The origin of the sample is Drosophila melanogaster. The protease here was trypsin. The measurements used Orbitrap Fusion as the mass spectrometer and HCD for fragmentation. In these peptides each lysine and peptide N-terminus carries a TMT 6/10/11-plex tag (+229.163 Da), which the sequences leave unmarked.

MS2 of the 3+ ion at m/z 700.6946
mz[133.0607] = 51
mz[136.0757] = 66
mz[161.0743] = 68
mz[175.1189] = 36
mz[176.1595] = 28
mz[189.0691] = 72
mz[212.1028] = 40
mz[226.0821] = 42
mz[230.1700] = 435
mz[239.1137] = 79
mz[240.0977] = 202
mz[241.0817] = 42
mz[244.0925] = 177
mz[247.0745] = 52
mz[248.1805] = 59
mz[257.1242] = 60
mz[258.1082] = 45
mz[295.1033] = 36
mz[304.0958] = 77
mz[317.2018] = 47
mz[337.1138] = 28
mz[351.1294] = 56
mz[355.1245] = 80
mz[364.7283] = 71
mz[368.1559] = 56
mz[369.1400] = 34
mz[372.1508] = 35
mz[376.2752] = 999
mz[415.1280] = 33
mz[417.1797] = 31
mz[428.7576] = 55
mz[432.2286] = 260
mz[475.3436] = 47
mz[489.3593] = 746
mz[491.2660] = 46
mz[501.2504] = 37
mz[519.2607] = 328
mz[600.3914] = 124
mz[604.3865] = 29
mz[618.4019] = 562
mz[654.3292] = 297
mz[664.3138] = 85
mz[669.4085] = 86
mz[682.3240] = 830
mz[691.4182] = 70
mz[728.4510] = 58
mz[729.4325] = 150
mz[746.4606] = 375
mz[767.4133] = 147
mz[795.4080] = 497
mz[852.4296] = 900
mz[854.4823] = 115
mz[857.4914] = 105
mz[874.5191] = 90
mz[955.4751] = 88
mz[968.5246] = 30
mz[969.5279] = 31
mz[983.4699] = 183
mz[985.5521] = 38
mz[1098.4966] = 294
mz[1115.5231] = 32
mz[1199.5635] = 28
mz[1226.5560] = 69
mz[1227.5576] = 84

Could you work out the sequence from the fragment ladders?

The precursor at m/z 700.6946 with charge 3+ has a neutral mass of 2099.062 Da.

Here is the y series, read from the C-terminus and starting from water plus a proton (19.018):
y1 376.2752: +357.2574 = K(+229.16)
y2 489.3593: +113.0841 = L/I
y3 618.4019: +129.0426 = E
y4 746.4606: +128.0587 = Q
y5 874.5191: +128.0585 = Q
Subtract the last y ion from the whole peptide (MH+): 1225.55 = residues left unassigned

Reading from the N-terminal end, the b series starts at a proton (1.007):
b1 317.2018: +316.1945 = S with the terminal +229.16
b2 432.2286: +115.0268 = D
b3 519.2607: +87.0321 = S
b4 682.3240: +163.0633 = Y
b5 795.4080: +113.0840 = L/I
b6 852.4296: +57.0216 = G
b7 983.4699: +131.0403 = M
b8 1098.4966: +115.0267 = D
b9 1226.5560: +128.0594 = Q

SDSYLGMDQQQELK matches; calculated mass 2099.061 Da. The mass differences alone cannot distinguish L from I.

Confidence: confident, 99%
Fragment ions:
| m/z | ion |
|---|---|
| 376.2752 | y1 |
| 852.4296 | b6 |
| 682.3240 | b4 |
| 489.3593 | y2 |
| 618.4019 | y3 |
| 795.4080 | b5 |
| 230.1700 | tag ion |
| 746.4606 | y4 |
| 519.2607 | b3 |
| 654.3292 | a4 |
| 1098.4966 | b8 |
| 432.2286 | b2 |
| 240.0977 | internal QE-H2O |
| 983.4699 | b7 |
| 244.0925 | internal DQ |
| 729.4325 | y4-NH3 |
| 767.4133 | a5 |
| 600.3914 | y3-H2O |
| 857.4914 | y5-NH3 |
| 874.5191 | y5 |
| 955.4751 | a7 |
| 664.3138 | b4-H2O |
| 1227.5576 | b9 isotope |
| 304.0958 | internal GMD |
| 189.0691 | internal GM |
| 364.7283 | y4-H2O 2+ |
| 1226.5560 | b9 |
| 161.0743 | internal GM-CO |
| 136.0757 | immonium Y |
| 257.1242 | internal QQ |
| 728.4510 | y4-H2O |
| 428.7576 | y5-H2O 2+ |
| 247.0745 | internal MD |
| 317.2018 | b1 |
| 491.2660 | a3 |
| 258.1082 | internal QE |
| 985.5521 | y6-NH3 |
| 501.2504 | b3-H2O |
| 372.1508 | internal DQQ |
| 417.1797 | internal LGMD |